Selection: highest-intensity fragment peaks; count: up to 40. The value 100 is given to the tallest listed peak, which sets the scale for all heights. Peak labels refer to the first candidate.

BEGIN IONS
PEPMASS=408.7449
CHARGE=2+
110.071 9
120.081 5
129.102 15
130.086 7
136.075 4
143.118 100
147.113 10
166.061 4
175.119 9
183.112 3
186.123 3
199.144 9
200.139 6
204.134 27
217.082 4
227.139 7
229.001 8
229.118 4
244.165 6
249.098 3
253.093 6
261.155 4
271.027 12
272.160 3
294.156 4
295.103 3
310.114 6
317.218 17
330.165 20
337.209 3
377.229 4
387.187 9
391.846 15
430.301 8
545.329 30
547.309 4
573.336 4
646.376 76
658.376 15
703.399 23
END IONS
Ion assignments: a1 = 143.118 | y6 = 646.376 | y5 = 545.329 | y2 = 204.134 | internal-TDI = 330.165 | y3 = 317.218 | y1-18 = 129.102 | y1 = 147.113 | b3 = 387.187 | y4 = 430.301 | y1-17 = 130.086 | a2 = 244.165 | internal-TD = 217.082 | internal-DI = 229.118 | b2 = 272.160 | y2-18 = 186.123
Putative peptide: (+57.02)-ITDIIGK - 70%
Observed mass: 815.475 Da

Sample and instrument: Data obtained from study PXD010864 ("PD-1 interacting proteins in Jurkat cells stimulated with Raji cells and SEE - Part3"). Organism(s): Homo sapiens. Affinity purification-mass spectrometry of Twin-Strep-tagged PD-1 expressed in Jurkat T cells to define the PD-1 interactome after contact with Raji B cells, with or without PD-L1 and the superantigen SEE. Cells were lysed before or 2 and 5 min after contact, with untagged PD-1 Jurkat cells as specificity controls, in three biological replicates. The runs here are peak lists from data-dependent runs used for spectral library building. Sample conditions: strain: Jurkat T cells with Raji B cells; material: cell lysate; extract: Strep-Tactin affinity purification of PD-1 complexes. The sample was digested using trypsin. For these measurements the instrument was Orbitrap Fusion Lumos. Charge deconvolution was applied to those fragments whose charge was readable.